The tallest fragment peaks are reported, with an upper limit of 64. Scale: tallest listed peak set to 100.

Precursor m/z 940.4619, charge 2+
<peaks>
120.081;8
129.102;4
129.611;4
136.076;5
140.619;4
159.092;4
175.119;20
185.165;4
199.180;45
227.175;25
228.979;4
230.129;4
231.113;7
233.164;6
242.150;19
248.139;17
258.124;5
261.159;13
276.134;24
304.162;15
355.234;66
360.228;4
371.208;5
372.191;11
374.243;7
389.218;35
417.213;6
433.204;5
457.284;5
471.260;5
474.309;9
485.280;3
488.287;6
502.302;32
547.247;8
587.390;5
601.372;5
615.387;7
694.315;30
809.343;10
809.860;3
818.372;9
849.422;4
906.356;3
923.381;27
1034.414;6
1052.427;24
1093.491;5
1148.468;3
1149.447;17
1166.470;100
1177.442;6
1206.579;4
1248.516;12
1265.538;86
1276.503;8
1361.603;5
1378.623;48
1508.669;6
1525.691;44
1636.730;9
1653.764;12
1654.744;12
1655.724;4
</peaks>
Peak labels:
175.12,y1
304.16,y2
433.20,y3
547.25,y4
694.32,y5
809.34,y6
923.38,y7
1052.43,y8
1166.47,y9
1265.54,y10
1378.62,y11
1525.69,y12
227.18,b2
355.23,b3
502.30,b4
615.39,b5
906.36,y7-NH3
1034.41,y8-H2O
1148.47,y9-H2O
1149.45,y9-NH3
1248.52,y10-NH3
1361.60,y11-NH3
1508.67,y12-NH3
1636.73,y13-NH3
818.37,y13-H2O++
485.28,b4-NH3
199.18,a2
474.31,a4
587.39,a5
233.16,internal FL-CO
242.15,internal IQ
248.14,internal QF-CO
261.16,internal FL
276.13,internal QF
360.23,internal FLV
389.22,internal IQF
488.29,internal QFLV
120.08,imm. F
First choice: IIQFLVNENDFNEER
Chance of being right: 0.99
Modified residues: none | Chemical formula: C83H126N22O28 | Error: -1.0 ppm | Intensity explained: 85% | Bonds covered: 13 of 14 | Neutral mass: 1878.909 Da | Order taken from the database: none

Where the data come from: Sample conditions: organism: Metallosphaera javensis and Candidatus Micrarchaeota ARM-1; material: whole cells; treatment: co-culture with symbiont ARM-1. The protease used was trypsin. Mass spectrometer Orbitrap Exploris 480, fragmentation HCD.